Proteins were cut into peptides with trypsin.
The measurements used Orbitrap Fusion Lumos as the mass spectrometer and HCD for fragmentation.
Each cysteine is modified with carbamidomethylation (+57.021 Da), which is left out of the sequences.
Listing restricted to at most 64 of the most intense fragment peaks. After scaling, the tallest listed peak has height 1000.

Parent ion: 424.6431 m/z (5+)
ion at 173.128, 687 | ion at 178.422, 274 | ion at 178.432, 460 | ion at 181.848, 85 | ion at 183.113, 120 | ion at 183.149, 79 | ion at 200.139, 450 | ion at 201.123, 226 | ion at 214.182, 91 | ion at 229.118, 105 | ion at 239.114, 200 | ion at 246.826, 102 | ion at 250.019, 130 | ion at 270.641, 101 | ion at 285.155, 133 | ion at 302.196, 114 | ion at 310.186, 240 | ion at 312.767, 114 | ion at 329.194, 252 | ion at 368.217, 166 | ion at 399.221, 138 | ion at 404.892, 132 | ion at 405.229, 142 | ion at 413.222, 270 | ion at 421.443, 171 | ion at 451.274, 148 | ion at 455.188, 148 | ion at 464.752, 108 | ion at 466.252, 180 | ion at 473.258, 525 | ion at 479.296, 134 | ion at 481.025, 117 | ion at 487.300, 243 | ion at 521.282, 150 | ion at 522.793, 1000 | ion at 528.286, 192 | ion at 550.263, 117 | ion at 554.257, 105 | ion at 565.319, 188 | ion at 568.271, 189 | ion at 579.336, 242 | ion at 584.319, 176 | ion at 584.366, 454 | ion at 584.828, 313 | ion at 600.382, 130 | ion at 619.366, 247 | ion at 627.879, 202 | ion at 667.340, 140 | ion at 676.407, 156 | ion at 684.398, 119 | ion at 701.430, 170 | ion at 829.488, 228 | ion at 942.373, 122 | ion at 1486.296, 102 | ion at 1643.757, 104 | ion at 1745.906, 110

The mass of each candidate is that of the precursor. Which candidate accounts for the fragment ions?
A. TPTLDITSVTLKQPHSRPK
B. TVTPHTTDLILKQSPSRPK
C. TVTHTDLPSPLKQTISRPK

Answer: C
b and y ions that find a matching peak: 1 for A, 3 for B and 11 for C.

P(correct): 0.99
Assigned peaks:
- a2, 173.128
- b2-H2O, 183.113
- b2, 201.123
- b5++, 270.641
- y12+++, 451.274
- internal THTD, 455.188
- y8++, 479.296
- y4, 487.300
- y10++, 584.366
- y5, 600.382
- y11-NH3++, 619.366
- y11++, 627.879
- y12++, 676.407
- y6-NH3, 684.398
- y6, 701.430
- y7, 829.488